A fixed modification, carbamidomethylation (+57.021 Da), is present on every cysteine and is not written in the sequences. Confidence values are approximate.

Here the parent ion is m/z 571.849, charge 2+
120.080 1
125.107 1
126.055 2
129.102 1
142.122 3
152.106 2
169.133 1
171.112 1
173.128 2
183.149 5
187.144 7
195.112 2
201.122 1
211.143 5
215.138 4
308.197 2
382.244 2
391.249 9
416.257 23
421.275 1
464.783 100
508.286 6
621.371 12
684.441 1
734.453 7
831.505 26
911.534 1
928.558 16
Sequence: LTPPLLSVRF (99%)
Mods: none | Calculated mass: 1141.6859 Da | Bond coverage: 5 of 9 | Species: Homo sapiens | Precursor neutral mass: 1141.683 Da | Order not fixed by the main ion series: L1-T2, S7-F10
Marked peaks:
120.080 1 Imm-F
125.107 1 none
126.055 2 none
129.102 1 none
142.122 3 none
152.106 2 none
169.133 1 none
171.112 1 none
173.128 2 int(LS-CO)
183.149 5 int(PL-CO)
187.144 7 a2
195.112 2 int(PP)
201.122 1 int(LS)
211.143 5 int(PL)
215.138 4 b2
308.197 2 int(PPL)
382.244 2 none
391.249 9 none
416.257 23 y7++
421.275 1 none
464.783 100 y8++
508.286 6 y4
621.371 12 y5
684.441 1 none
734.453 7 y6
831.505 26 y7
911.534 1 y8-NH3
928.558 16 y8

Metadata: Sample species: Homo sapiens. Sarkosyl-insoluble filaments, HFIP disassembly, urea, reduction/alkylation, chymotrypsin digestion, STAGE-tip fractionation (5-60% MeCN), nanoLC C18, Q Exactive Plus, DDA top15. Conditions of this sample: material: prefrontal cortex, sarkosyl-insoluble filament extract; clinical group: FTLD-TDP type C; extract: sarkosyl-insoluble, chymotrypsin digest; fraction: 5. Enzymatic digestion was performed using chymotrypsin. Measured on Q Exactive Plus (HCD).